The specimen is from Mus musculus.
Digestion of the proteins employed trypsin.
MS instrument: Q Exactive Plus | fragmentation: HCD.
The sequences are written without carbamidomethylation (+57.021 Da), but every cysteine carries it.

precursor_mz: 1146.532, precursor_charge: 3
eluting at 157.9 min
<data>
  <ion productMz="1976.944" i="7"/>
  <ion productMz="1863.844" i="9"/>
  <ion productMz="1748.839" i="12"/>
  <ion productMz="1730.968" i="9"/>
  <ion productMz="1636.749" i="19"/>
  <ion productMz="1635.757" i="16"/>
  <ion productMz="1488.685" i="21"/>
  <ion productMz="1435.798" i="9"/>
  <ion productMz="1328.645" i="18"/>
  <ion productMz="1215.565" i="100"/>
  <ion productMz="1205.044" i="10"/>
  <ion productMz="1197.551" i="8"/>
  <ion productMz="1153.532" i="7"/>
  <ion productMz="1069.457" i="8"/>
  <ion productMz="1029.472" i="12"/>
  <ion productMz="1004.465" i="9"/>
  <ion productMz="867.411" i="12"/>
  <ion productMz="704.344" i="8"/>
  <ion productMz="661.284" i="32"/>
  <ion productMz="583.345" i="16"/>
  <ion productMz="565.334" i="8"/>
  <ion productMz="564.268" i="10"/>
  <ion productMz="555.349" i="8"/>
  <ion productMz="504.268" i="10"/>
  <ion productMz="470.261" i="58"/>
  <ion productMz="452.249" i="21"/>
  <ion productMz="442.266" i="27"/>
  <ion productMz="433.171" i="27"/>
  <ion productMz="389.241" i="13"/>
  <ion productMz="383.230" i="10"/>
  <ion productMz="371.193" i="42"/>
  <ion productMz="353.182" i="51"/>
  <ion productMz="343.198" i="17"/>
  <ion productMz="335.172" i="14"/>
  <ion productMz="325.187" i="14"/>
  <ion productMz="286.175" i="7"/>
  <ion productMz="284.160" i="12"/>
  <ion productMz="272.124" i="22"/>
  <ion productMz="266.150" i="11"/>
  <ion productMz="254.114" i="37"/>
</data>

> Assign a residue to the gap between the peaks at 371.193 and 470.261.
The spacing of 99.068 matches valine (V), whose residue mass is 99.068.

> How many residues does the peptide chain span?
30 residues long.

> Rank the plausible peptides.
SPSVVISDDEPGYDLDLFCIPNHYAEDLEK
Confidence: near certain
Other possibilities: none

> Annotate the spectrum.
389.241: y_3+, 504.268: y_4+, 704.344: y_6+, 867.411: y_7+, 1004.465: y_8+, 1215.565: y_10+, 1328.645: y_11+, 1488.685: y_12+, 1635.757: y_13+, 1748.839: y_14+, 1863.844: y_15+, 1976.944: y_16+, 1205.044: y_20++, 272.124: b_3+, 371.193: b_4+, 470.261: b_5+, 583.345: b_6+, 1029.472: b_10+, 1197.551: y_10-H2O+, 254.114: b_3-H2O+, 353.182: b_4-H2O+, 452.249: b_5-H2O+, 565.334: b_6-H2O+, 343.198: a_4+, 442.266: a_5+, 555.349: a_6+, 266.150: internal-PSV-H2O, 284.160: internal-PSV, 286.175: internal-SVV, 325.187: internal-IPN, 383.230: internal-PSVV, 433.171: internal-PGYD, 661.284: internal-PGYDLD, 1636.749: y_13+ isotope

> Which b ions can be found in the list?
b3, b4, b5, b6 and b10.

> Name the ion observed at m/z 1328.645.
The peak at m/z 1328.645 belongs to y_11+, i.e. the last 11 residues (IPNHYAEDLEK), charge 1+.